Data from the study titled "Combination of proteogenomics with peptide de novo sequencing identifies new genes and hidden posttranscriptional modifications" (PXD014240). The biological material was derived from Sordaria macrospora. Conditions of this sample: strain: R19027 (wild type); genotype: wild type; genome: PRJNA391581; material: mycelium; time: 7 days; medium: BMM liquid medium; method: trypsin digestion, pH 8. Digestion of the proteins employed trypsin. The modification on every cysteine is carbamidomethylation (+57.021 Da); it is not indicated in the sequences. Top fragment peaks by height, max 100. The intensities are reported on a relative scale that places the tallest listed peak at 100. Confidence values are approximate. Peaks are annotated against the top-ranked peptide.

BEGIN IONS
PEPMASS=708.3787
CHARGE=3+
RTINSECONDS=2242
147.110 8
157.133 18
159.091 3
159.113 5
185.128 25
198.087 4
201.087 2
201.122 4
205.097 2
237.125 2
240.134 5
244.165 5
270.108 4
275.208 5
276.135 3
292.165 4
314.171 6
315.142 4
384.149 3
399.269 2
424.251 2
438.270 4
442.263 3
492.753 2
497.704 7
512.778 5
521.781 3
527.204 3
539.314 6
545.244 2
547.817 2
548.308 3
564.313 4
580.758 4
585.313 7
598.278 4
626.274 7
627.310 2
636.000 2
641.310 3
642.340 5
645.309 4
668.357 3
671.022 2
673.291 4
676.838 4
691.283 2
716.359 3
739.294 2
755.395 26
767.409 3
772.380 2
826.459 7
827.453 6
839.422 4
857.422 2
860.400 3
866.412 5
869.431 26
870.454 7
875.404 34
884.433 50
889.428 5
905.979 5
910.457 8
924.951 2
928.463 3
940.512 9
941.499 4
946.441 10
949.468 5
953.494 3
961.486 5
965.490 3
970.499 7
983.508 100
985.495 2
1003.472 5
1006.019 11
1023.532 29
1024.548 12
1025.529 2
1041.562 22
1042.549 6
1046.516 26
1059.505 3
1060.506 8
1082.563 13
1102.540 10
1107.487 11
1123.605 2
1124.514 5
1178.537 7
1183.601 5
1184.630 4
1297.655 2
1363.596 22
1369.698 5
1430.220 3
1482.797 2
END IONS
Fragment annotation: {"147.11": "y1 +K", "275.21": "y2 +K", "438.27": "y3 +Y", "539.31": "y4 +T", "668.36": "y5 +E", "755.40": "y6 +S", "884.43": "y7 +E", "983.51": "y8 +V", "1082.56": "y9 +V", "1183.60": "y10 +T", "1297.66": "y11 +N", "185.13": "b2 +IA", "314.17": "b3 +E", "642.34": "b6 +AKE", "826.46": "b8 +LA", "940.51": "b9 +N", "1041.56": "b10 +T", "924.95": "b17^2", "866.41": "y7-H2O", "965.49": "y8-H2O", "961.49": "y17-NH3^2", "1023.53": "b10-H2O", "1024.55": "b10-NH3", "512.78": "b10-NH3^2", "1123.61": "b11-NH3", "157.13": "a2", "201.09": "internal-AE", "201.12": "internal-TV", "292.17": "internal-YK", "442.26": "internal-AKEL"}
Best candidate: IAEAKELANTVVESETYKK
Estimated confidence: 0.99
Formula: C93H155N23O33
Error: -0.7 ppm
Matched intensity: 51%
Bond coverage: 14 of 18
From protein: PH domain-containing protein (SMACR_00211, A0A8S9A1B3)
Location: 204-222
Precursor neutral mass: 2122.114 Da